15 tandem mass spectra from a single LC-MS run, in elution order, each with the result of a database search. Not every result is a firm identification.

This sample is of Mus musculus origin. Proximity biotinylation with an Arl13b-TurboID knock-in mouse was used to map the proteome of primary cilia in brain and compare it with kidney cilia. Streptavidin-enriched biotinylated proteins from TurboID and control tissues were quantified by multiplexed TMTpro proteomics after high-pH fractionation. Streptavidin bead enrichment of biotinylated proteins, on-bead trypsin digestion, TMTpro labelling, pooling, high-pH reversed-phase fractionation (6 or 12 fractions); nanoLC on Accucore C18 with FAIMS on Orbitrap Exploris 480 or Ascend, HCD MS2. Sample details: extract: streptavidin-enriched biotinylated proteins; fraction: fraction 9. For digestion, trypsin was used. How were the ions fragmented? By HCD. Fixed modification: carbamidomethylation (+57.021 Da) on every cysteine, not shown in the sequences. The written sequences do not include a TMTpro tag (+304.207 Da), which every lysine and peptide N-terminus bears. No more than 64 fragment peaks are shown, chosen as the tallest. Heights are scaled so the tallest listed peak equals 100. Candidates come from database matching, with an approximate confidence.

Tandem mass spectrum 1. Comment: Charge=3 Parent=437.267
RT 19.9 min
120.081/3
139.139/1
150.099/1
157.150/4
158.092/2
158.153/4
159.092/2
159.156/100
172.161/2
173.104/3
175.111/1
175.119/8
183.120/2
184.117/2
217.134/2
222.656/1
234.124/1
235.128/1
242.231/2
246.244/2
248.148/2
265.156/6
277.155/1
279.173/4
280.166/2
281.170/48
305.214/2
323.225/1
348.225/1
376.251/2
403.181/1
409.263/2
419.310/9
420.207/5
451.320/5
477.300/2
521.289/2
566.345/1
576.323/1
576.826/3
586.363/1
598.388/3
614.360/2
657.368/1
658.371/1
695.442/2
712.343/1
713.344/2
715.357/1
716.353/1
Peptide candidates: no reliable match

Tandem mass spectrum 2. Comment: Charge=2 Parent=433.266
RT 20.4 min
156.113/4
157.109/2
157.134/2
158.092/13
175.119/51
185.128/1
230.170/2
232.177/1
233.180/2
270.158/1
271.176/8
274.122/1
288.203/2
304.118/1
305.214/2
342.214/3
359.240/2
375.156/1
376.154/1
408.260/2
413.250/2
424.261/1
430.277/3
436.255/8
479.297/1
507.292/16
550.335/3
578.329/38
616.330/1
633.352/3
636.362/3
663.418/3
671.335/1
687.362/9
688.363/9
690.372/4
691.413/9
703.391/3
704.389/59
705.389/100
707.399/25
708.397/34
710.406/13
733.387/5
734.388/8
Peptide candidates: unknown

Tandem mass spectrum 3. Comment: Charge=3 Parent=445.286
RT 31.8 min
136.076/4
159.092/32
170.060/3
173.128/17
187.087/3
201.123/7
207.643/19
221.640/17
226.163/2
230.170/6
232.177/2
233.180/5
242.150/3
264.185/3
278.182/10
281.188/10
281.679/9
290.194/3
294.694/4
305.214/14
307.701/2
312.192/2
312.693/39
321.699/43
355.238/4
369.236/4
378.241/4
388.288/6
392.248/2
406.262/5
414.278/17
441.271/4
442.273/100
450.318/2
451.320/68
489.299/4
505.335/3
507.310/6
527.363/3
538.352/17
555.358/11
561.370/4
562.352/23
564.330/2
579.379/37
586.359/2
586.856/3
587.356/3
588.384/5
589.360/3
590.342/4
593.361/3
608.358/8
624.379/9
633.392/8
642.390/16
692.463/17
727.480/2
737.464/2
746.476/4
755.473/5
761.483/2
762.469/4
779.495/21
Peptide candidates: unassigned

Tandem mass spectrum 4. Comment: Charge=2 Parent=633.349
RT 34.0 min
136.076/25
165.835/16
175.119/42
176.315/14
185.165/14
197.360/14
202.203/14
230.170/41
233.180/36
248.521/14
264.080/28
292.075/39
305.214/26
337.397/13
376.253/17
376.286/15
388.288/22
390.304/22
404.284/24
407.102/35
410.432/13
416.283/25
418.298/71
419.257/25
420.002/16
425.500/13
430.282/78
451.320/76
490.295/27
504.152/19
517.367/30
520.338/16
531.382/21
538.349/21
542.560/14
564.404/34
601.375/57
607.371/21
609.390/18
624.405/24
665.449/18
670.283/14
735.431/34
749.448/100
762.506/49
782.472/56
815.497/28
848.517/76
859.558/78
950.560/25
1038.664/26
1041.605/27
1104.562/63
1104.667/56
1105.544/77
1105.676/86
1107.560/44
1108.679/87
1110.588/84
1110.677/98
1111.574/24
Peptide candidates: none found

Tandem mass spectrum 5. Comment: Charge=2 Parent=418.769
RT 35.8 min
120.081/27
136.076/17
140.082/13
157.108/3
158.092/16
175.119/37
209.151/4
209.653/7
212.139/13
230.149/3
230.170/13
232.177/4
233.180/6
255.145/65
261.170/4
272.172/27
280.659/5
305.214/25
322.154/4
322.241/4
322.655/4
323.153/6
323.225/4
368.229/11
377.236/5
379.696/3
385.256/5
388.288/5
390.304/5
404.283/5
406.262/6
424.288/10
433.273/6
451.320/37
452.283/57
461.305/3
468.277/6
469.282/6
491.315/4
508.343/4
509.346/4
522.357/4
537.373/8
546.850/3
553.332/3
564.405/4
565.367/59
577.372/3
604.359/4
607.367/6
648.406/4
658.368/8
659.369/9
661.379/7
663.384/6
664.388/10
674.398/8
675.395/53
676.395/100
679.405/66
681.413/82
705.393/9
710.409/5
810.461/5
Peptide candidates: none found

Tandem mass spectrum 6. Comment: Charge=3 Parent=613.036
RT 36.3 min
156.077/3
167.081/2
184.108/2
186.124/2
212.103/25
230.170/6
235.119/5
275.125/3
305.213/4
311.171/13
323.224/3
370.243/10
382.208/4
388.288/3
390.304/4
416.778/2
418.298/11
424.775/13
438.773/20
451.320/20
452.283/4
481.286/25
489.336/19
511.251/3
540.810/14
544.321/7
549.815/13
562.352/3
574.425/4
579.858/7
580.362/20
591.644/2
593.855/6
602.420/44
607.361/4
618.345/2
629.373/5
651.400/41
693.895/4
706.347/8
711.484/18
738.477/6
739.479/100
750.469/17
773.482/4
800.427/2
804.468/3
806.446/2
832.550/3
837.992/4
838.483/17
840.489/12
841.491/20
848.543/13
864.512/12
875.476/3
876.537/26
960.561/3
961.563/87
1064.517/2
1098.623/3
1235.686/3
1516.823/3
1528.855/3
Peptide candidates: none found

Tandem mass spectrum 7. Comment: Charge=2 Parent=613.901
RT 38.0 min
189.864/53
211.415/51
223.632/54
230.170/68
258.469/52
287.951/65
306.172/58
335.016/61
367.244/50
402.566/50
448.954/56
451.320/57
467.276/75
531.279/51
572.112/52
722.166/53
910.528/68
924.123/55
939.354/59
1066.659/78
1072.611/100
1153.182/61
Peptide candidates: no reliable match

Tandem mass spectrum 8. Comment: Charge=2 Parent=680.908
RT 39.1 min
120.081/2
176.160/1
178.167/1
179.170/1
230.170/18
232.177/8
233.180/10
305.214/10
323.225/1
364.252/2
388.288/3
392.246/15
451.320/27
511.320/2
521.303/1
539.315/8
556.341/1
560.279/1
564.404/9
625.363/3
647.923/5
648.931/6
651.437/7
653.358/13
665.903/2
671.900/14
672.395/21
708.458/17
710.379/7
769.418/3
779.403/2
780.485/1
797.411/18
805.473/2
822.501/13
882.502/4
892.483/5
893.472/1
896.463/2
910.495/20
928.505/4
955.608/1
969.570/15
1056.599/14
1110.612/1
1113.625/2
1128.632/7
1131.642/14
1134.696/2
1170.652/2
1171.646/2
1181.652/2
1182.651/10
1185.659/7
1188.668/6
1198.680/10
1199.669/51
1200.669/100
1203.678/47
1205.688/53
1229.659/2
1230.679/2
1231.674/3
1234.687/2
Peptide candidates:
- SFNGSLK [0.90]
What each peak is: imm F at 120.081; whole tag at 305.214; a1 at 364.252; b1 at 392.246; y1 at 451.320; a2 at 511.320; b2-18 at 521.303; b2 at 539.315; y2 at 564.404; a3 at 625.363; y3 at 651.437; b3 at 653.358; precursor-18(2+) at 671.900; precursor-17(2+) at 672.395; y4 at 708.458; b4 at 710.379; a5 at 769.418; b5-18 at 779.403; b5 at 797.411; y5-17 at 805.473; y5 at 822.501; a6 at 882.502; b6-18 at 892.483; b6-17 at 893.472; b6 at 910.495; y6 at 969.570

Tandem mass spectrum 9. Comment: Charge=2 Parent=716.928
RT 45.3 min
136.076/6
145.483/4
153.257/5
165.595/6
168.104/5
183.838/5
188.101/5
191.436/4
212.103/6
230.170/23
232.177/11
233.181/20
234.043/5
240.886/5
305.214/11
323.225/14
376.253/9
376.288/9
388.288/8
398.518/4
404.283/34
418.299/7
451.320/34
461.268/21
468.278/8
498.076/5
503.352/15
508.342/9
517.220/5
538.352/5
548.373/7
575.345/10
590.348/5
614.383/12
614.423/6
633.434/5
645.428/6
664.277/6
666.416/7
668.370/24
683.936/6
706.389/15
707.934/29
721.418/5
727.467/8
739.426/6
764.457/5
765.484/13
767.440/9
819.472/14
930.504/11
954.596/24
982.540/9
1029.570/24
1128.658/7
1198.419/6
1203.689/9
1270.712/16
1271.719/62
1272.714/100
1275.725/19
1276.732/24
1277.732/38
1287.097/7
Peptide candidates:
- AQAMIYK [0.45]
What each peak is: imm Y at 136.076; whole tag at 305.214; b1 at 376.253; y1 at 451.320; b3 at 575.345; y2 at 614.383; b4 at 706.389; y3 at 727.467; b5 at 819.472; b6 at 982.540

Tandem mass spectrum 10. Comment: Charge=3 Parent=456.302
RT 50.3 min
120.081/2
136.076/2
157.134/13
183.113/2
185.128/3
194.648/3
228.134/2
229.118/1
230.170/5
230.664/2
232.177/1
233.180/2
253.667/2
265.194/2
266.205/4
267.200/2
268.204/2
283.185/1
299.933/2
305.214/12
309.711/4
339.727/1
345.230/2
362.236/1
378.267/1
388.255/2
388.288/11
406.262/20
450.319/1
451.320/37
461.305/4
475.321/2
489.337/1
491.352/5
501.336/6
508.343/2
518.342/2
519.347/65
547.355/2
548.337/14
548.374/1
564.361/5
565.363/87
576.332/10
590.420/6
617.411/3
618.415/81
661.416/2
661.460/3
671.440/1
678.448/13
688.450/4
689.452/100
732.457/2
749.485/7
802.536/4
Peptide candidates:
- TIVAINK [0.85]
What each peak is: int AI-28 at 157.134; int AI at 185.128; int IN at 228.134; y2(2+) at 283.185; whole tag at 305.214; y3(2+) at 339.727; a1 at 378.267; b1 at 406.262; y1 at 451.320; a2 at 491.352; b2-18 at 501.336; b2 at 519.347; y2-18 at 547.355; y2-17 at 548.337; y2 at 565.363; a3 at 590.420; b3 at 618.415; y3-17 at 661.416; a4 at 661.460; b4-18 at 671.440; y3 at 678.448; b4 at 689.452; y4-17 at 732.457; y4 at 749.485; b5 at 802.536

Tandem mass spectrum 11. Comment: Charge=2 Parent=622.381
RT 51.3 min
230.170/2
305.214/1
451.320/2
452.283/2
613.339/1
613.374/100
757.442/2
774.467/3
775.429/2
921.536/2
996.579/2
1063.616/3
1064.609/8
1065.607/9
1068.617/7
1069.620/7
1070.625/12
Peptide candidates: no reliable match

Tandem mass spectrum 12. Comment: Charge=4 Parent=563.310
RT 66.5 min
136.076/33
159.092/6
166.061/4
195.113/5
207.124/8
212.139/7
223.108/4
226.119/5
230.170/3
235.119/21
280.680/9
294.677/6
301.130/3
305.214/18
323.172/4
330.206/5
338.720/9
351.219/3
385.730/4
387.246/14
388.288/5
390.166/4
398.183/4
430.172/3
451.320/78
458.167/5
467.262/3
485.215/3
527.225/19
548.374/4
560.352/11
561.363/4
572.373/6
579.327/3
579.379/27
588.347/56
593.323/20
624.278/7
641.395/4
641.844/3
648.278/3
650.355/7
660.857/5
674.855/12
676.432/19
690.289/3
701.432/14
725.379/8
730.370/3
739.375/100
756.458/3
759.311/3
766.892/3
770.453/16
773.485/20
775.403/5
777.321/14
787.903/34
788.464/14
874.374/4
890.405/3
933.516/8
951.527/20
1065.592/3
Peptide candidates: not identified

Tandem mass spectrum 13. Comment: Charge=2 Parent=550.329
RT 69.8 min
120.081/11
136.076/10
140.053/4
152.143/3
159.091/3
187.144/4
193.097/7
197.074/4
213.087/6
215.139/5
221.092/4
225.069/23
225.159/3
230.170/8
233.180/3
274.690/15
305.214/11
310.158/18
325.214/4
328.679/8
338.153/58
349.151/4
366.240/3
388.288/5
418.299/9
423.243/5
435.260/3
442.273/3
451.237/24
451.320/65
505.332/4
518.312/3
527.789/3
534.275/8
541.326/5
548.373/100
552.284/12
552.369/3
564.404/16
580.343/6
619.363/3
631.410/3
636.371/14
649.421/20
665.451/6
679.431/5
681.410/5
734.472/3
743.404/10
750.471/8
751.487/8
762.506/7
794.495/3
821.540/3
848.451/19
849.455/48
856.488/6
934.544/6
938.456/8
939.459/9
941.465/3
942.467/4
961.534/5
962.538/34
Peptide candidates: no reliable match

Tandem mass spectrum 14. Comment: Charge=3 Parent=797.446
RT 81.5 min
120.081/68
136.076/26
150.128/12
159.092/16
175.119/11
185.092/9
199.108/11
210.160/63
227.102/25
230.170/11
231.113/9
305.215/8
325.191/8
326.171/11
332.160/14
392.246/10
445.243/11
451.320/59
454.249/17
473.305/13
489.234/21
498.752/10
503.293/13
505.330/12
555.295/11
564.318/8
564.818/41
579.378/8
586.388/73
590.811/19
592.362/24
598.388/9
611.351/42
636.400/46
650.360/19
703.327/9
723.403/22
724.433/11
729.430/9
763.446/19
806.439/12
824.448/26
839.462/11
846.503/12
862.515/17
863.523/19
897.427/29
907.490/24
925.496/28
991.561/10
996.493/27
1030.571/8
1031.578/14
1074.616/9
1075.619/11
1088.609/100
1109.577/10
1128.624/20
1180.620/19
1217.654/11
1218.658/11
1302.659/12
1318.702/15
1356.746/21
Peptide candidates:
- EQGYDVIAYLANIGQK [0.98]
What each peak is: imm Y at 136.076; whole tag at 305.215; y1 at 451.320; y2 at 579.378; y3 at 636.400; y5-17 at 846.503; y5 at 863.523; b5 at 897.427; b6 at 996.493; b7 at 1109.577; b8 at 1180.620

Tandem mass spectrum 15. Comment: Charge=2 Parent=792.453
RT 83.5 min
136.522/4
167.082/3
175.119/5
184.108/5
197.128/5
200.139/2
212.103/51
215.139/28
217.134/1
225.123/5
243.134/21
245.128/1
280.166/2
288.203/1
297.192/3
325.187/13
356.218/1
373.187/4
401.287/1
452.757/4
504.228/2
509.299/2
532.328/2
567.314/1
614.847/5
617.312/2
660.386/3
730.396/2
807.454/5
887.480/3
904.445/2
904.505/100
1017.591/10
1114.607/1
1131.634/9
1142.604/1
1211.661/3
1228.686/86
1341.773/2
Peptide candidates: no peptide assigned